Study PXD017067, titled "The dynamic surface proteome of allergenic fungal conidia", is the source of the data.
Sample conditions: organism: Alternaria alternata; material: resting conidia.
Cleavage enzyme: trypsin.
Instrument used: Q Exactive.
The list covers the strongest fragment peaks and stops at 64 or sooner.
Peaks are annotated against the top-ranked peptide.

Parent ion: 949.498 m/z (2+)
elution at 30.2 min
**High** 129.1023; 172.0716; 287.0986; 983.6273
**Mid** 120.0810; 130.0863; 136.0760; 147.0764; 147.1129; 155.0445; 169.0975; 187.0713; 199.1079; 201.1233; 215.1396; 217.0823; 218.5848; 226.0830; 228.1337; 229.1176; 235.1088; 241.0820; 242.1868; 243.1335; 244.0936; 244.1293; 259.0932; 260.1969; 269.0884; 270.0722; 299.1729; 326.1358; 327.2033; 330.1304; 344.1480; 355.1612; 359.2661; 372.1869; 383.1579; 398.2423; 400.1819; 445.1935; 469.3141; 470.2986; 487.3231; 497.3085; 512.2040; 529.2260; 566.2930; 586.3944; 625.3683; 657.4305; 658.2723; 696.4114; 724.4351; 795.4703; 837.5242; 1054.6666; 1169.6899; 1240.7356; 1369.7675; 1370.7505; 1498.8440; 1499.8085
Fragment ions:
* 147.1129 = y1
* 260.1969 = y2
* 359.2661 = y3
* 487.3231 = y4
* 586.3944 = y5
* 657.4305 = y6
* 983.6273 = y9
* 1054.6666 = y10
* 1169.6899 = y11
* 1240.7356 = y12
* 1369.7675 = y13
* 172.0716 = b2
* 287.0986 = b3
* 400.1819 = b4
* 529.2260 = b5
* 658.2723 = b6
* 129.1023 = y1-18
* 130.0863 = y1-17
* 242.1868 = y2-18
* 469.3141 = y4-18
* 470.2986 = y4-17
* 155.0445 = b2-17
* 269.0884 = b3-18
* 270.0722 = b3-17
* 383.1579 = b4-17
* 512.2040 = b5-17
* 372.1869 = a4
* 169.0975 = internal AP
* 187.0713 = internal AD
* 199.1079 = internal PT
* 201.1233 = internal DI-28
* 215.1396 = internal IE-28
* 228.1337 = internal VQ
* 229.1176 = internal DI
* 241.0820 = internal EE-18
* 243.1335 = internal IE
* 259.0932 = internal EE
* 299.1729 = internal AVQ
* 327.2033 = internal PTK
* 330.1304 = internal EEA
* 355.1612 = internal ADAP
* 398.2423 = internal APTK
* 497.3085 = internal PTKAV
* 625.3683 = internal PTKAVQ
Match: NGDIEEADAPTKAVQVLK
Probability correct: 99%
Modified residues: none; Monoisotopic mass: 1896.9793 Da; Explained intensity: 81%; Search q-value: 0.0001; Residues whose order the peaks leave open: N1-G2, P10-K12